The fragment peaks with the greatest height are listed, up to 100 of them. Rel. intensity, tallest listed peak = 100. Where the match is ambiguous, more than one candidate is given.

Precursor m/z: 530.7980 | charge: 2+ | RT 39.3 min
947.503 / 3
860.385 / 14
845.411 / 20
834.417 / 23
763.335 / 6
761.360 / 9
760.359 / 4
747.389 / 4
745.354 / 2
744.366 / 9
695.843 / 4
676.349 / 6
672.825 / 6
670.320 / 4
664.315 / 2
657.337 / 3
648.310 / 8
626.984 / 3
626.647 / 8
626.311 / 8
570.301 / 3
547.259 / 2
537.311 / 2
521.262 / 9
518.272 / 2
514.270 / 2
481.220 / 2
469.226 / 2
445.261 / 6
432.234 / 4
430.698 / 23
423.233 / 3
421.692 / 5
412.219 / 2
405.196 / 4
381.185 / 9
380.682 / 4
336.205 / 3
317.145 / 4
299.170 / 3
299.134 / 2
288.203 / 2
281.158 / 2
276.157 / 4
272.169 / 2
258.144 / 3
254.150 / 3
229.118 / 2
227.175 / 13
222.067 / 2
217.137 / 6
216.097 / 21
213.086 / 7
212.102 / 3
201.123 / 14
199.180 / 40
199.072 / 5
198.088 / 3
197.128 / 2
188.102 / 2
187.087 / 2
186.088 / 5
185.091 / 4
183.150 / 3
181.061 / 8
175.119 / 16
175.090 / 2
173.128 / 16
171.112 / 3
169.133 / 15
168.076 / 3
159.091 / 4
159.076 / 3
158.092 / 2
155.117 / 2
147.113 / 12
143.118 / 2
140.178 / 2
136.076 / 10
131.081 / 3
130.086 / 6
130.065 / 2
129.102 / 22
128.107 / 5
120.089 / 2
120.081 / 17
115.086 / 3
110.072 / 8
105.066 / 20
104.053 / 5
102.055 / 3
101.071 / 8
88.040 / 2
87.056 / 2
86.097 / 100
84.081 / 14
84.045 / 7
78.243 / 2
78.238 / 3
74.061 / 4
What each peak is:
74.061	imm T
84.045	imm E-H2O
84.081	imm K-NH3
86.097	imm L/I
102.055	imm E
129.102	y1-H2O
130.086	y1-NH3
147.113	y1
198.088	int. SAG-H2O
199.180	a2
216.097	int. SAG
227.175	b2
258.144	y2-H2O
276.157	y2
317.145	int. SAGT
405.196	y3
676.349	y6
747.389	y7
834.417	y8
947.503	y9
First choice: LLSAGTIEEK, high
Molecular formula: C46H81N11O17
Monoisotopic mass: 1059.5812 Da
Matched intensity: 40%
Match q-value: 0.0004
Source protein: DNA repair and recombination protein RAD54-like (RAD54L, Q92698)
Residues: 621-630
Organism: Homo sapiens
Precursor neutral mass: 1059.581 Da
Order not shown by the fragments: G5-I7
Looks chimeric with: VTPDTDWAR (2+), giving y1 175.119, b2 201.123, y3 432.234, y4 547.259, y5 648.310, y6 763.335, y7 860.385

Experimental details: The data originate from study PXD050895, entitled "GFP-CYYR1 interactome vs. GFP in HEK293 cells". The sample was prepared from Homo sapiens. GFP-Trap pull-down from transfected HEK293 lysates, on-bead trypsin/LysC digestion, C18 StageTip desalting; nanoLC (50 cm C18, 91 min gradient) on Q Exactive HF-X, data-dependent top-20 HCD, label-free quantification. Proteins were digested with trypsin. Setup: Q Exactive HF-X, HCD.